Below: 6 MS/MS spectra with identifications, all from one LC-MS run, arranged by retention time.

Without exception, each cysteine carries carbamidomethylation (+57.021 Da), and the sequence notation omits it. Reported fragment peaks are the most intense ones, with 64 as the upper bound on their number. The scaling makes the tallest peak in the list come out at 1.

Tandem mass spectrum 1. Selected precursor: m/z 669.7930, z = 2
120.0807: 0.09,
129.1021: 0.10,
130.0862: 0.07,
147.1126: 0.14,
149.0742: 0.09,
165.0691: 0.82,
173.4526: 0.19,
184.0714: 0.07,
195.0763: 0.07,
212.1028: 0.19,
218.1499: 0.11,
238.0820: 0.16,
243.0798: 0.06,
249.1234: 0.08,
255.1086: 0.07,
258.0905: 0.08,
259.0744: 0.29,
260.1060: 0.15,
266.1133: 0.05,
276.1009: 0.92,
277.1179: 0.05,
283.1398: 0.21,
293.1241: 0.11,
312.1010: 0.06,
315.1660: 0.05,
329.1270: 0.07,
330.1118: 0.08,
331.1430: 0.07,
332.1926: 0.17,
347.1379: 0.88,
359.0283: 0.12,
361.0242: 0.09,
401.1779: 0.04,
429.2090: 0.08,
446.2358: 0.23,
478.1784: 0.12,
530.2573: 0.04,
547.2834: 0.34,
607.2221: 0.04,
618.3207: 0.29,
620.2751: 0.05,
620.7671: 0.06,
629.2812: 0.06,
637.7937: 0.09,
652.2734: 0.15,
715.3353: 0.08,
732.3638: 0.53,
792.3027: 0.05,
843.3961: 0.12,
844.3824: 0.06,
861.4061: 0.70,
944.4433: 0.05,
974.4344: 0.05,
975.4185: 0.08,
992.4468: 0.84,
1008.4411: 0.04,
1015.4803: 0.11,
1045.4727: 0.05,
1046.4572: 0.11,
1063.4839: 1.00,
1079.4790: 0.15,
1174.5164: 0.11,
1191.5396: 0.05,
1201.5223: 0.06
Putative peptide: M(ox)QAMENATNNAK, 99%
Modified residues: oxidation on M1
Bonds covered: 11 of 11
Residues the ladder does not order: none
Peaks accounted for: y1-H2O at 129.1021; y1-NH3 at 130.0862; y1 at 147.1126; b2-CH4SO at 212.1028; y2 at 218.1499; b2-H2O at 258.0905; b2-NH3 at 259.0744; b2 at 276.1009; b3-CH4SO at 283.1398; y3-NH3 at 315.1660; b3-H2O at 329.1270; b3-NH3 at 330.1118; int(QAM) at 331.1430; y3 at 332.1926; b3 at 347.1379; int(NATN) at 401.1779; y4-NH3 at 429.2090; y4 at 446.2358; b4 at 478.1784; y5-NH3 at 530.2573; y5 at 547.2834; b5 at 607.2221; y6 at 618.3207; prec-CH4SO^2+ at 637.7937; y7-NH3 at 715.3353; y7 at 732.3638; b7 at 792.3027; y8-H2O at 843.3961; y8-NH3 at 844.3824; y8 at 861.4061; y9-H2O at 974.4344; y9-NH3 at 975.4185; y9 at 992.4468; y10-H2O at 1045.4727; y10-NH3 at 1046.4572; y10 at 1063.4839; y11-NH3 at 1174.5164; y11 at 1191.5396

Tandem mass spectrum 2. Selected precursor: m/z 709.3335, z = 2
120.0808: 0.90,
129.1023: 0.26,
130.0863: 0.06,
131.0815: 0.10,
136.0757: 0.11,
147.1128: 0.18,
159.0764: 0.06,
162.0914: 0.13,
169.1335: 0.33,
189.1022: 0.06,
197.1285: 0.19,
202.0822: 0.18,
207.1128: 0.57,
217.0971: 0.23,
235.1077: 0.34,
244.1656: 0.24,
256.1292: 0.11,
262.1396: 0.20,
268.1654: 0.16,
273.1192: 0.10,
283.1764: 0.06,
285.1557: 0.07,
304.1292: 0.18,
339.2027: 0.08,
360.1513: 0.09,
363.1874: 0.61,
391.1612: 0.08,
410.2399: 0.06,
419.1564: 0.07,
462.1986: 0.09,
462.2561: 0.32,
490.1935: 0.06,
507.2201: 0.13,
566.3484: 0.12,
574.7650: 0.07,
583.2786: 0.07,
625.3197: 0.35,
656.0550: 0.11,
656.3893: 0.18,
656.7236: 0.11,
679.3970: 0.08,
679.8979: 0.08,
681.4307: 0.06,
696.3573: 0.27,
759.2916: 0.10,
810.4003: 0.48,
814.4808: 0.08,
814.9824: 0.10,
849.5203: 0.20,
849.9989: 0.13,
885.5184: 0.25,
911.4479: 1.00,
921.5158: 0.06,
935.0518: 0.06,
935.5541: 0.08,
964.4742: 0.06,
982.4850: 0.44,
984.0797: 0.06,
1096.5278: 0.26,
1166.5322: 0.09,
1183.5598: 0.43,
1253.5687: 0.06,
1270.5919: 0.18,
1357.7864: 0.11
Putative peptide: FSSNATNAYVTDK, 99%
Modified residues: none
Bonds covered: 12 of 12
Species: Sulfurospirillum multivorans
Residues the ladder does not order: none
Peaks accounted for: Imm-F at 120.0808; y1-H2O at 129.1023; y1-NH3 at 130.0863; Imm-Y at 136.0757; y1 at 147.1128; int(SN) at 202.0822; a2 at 207.1128; b2-H2O at 217.0971; b2 at 235.1077; y2 at 262.1396; int(SNA) at 273.1192; b3-H2O at 304.1292; int(SSNA) at 360.1513; y3 at 363.1874; b4-NH3 at 419.1564; y4 at 462.2561; b5-NH3 at 490.1935; b5 at 507.2201; y11-H2O^2+ at 583.2786; y5 at 625.3197; y6 at 696.3573; y7 at 810.4003; y8 at 911.4479; y9-H2O at 964.4742; y9 at 982.4850; y10 at 1096.5278; y11-NH3 at 1166.5322; y11 at 1183.5598; y12-NH3 at 1253.5687; y12 at 1270.5919

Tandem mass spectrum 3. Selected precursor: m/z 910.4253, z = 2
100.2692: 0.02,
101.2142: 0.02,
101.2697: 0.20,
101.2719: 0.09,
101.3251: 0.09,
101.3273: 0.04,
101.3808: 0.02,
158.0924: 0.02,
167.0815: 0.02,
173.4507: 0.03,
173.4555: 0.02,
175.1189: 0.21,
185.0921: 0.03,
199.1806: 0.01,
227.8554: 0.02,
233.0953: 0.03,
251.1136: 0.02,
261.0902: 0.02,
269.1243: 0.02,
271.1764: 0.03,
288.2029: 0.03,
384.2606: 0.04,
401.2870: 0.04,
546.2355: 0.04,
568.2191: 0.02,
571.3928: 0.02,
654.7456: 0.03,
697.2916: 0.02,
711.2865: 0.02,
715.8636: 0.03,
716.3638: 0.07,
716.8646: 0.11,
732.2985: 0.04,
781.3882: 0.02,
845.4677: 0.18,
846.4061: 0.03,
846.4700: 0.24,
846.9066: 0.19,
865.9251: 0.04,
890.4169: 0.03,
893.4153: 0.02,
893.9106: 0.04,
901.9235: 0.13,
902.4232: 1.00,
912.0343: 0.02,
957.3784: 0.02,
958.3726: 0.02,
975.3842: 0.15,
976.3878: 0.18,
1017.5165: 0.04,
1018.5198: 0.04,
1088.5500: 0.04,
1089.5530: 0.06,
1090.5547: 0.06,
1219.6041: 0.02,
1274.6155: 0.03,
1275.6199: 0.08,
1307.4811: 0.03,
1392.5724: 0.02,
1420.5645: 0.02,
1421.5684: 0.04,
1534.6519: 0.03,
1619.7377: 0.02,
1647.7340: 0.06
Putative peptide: EMERGEAGDNCGILLR, 99%
Modified residues: only the fixed ones
Bonds covered: 10 of 15
Species: Sulfurospirillum multivorans
Residues the ladder does not order: E1-M2, G5-E6, G8-D9, N10-C11, G12-I13
Peaks accounted for: y1-NH3 at 158.0924; y1 at 175.1189; a2 at 233.0953; b2 at 261.0902; y2-NH3 at 271.1764; y2 at 288.2029; y3-NH3 at 384.2606; y3 at 401.2870; b4 at 546.2355; y5 at 571.3928; y13^2+ at 715.8636; b6 at 732.2985; y7 at 845.4677; b9-H2O at 957.3784; b9 at 975.3842; y9 at 1017.5165; y9 isotope at 1018.5198; y10 at 1088.5500; y12 at 1274.6155

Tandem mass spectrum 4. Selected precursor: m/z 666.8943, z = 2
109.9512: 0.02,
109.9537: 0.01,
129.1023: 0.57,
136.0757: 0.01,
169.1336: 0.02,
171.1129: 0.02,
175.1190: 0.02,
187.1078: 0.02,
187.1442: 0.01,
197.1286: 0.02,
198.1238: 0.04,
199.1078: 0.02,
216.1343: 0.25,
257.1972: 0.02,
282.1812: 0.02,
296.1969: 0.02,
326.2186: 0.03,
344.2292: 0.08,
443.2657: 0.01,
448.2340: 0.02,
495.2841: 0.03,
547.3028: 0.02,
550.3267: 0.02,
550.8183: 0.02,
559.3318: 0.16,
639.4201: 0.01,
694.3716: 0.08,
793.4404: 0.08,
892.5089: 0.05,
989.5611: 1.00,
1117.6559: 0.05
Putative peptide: SKKPVVFVAAMR, 99%
Modified residues: none
Bonds covered: 8 of 11
Residues the ladder does not order: S1-K2, A9-M11
Peaks accounted for: int(PV-CO) at 169.1336; int(VA) at 171.1129; y1 at 175.1190; int(PV) at 197.1286; b2-H2O at 198.1238; b2-NH3 at 199.1078; b2 at 216.1343; int(KK) at 257.1972; int(PVV) at 296.1969; b3-H2O at 326.2186; b3 at 344.2292; int(PVVF) at 443.2657; y4 at 448.2340; y9^2+ at 495.2841; y5 at 547.3028; y10-NH3^2+ at 550.8183; y10^2+ at 559.3318; b6 at 639.4201; y6 at 694.3716; y7 at 793.4404; y8 at 892.5089; y9 at 989.5611; y10 at 1117.6559

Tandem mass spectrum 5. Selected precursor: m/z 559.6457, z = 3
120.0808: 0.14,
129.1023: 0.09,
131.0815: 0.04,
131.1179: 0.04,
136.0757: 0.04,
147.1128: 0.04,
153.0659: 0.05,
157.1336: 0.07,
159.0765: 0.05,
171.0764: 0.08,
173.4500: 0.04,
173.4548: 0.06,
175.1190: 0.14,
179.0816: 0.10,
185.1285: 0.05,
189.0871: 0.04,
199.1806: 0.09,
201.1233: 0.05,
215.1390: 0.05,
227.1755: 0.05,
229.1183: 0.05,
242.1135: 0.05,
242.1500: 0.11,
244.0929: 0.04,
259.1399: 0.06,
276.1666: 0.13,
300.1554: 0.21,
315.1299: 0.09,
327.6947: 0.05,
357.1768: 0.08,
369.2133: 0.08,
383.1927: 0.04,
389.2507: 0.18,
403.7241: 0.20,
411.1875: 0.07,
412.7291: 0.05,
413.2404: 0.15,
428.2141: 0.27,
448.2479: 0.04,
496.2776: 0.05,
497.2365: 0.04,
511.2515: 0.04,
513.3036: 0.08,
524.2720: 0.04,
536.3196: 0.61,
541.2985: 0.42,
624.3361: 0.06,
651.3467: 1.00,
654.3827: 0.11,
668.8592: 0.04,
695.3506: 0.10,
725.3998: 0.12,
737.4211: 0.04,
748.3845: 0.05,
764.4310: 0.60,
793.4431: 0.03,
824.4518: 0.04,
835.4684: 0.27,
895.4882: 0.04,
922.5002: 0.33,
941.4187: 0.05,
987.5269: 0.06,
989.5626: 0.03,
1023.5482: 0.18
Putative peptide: IQDALITSALDFITR, 99%
Modified residues: none
Bonds covered: 13 of 14
Species: Sulfurospirillum multivorans
Residues the ladder does not order: I1-Q2
Peaks accounted for: Imm-F at 120.0808; int(SA-CO) at 131.0815; int(AL-CO) at 157.1336; int(SA) at 159.0765; int(TS-H2O) at 171.0764; y1 at 175.1190; int(AL) at 185.1285; int(TS) at 189.0871; int(LI-CO) at 199.1806; int(LD-CO) at 201.1233; int(IT) at 215.1390; int(LI) at 227.1755; int(LD) at 229.1183; b2 at 242.1500; int(QD) at 244.0929; y2-NH3 at 259.1399; y2 at 276.1666; int(DAL) at 300.1554; int(QDA) at 315.1299; b3 at 357.1768; y3 at 389.2507; b4-NH3 at 411.1875; int(DALI) at 413.2404; b4 at 428.2141; a5 at 513.3036; b5-NH3 at 524.2720; y4 at 536.3196; b5 at 541.2985; y5 at 651.3467; b6 at 654.3827; b7-H2O at 737.4211; y6 at 764.4310; b8-H2O at 824.4518; y7 at 835.4684; b9-H2O at 895.4882; y8 at 922.5002; y9 at 1023.5482

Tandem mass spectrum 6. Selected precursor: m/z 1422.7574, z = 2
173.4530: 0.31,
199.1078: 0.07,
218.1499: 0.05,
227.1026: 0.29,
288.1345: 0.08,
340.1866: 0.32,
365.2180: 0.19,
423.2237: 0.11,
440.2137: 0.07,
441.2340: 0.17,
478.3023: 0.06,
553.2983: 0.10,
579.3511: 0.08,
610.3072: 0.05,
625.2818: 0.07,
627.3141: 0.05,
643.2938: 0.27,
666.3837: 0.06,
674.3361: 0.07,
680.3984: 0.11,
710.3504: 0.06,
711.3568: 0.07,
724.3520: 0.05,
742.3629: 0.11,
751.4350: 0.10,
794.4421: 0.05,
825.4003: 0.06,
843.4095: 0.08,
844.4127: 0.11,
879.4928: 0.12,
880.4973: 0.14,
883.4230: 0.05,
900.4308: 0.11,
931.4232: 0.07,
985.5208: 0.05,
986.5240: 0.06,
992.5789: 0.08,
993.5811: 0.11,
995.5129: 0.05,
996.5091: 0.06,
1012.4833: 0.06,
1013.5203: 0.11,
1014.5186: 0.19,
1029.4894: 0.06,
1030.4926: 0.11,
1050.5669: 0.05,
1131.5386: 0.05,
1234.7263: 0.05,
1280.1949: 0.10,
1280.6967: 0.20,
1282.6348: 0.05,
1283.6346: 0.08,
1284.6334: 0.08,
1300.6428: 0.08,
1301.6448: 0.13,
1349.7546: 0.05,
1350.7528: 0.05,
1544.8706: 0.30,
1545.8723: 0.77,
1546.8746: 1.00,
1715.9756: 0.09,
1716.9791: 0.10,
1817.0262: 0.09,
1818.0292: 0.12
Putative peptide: WTPELTSDVTGIPVDQIIQATTLFAK, 90%
Modified residues: none
Bonds covered: 12 of 25
Species: Sulfurospirillum multivorans
Residues the ladder does not order: W1-T2, P3-L5, T6-V9, T10-I12, P13-I17, A25-K26
Peaks accounted for: y2 at 218.1499; b2 at 288.1345; y3 at 365.2180; y4 at 478.3023; y5 at 579.3511; b5 at 627.3141; y6 at 680.3984; b6-H2O at 710.3504; y7 at 751.4350; y8 at 879.4928; y9 at 992.5789; b9 at 1029.4894; y20-NH3^2+ at 1050.5669; b12-H2O at 1282.6348; b12 at 1300.6428; y14 at 1544.8706

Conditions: Species listed for the study: Sulfurospirillum multivorans and Sulfurospirillum cavolei NBRC 109482. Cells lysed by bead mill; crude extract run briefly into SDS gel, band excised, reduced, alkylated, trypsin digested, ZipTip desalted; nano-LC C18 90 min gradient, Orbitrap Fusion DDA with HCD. Conditions of this sample: material: cells; extract: crude extract, short SDS gel cleanup. enzyme=trypsin. Spectra were acquired by HCD fragmentation; the instrument was Orbitrap Fusion.